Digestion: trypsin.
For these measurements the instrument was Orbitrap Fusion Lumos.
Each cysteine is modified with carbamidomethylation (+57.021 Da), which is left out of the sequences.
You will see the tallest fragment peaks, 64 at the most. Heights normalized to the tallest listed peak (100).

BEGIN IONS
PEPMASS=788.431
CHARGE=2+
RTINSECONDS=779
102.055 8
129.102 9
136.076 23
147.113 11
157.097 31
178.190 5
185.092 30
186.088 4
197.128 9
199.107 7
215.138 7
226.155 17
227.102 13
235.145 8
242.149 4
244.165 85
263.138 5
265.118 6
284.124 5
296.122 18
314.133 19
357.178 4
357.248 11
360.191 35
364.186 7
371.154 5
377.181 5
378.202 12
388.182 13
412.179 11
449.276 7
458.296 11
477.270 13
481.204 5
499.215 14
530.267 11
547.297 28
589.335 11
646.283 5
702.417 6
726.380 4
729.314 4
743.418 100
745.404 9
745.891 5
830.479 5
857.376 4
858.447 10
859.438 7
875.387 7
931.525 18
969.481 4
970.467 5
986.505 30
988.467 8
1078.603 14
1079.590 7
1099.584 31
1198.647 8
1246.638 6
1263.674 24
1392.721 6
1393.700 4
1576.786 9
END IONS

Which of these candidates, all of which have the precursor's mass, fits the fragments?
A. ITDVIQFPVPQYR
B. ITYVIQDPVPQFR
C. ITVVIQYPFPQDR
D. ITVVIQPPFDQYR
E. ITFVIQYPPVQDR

Candidate B. Totals of matched b and y ions: 1 for A, 9 for B, 1 for C, 1 for D and 2 for E.

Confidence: 99%
Ion assignments:
imm Y	136.076
b2-18	197.128
b2	215.138
int IQD	357.178
b3-18	360.191
int TYV	364.186
b3	378.202
a4	449.276
b4	477.270
y4-17	530.267
y4	547.297
y6	743.418
y7	858.447
y8-17	969.481
y8	986.505
y9	1099.584
y10	1198.647
Looks chimeric with: SPEGQFTQLMTLPK (2+, m/z 788.90): y1 147.113, b2 185.092, y2 244.165, b3 314.133, y3 357.248, b4 371.154, y4 458.296, b5 499.215, y5 589.335, b6 646.283, y6 702.417, y7 830.479, b8 875.387, y8 931.525, b9 988.467, y11 1263.674, y12 1392.721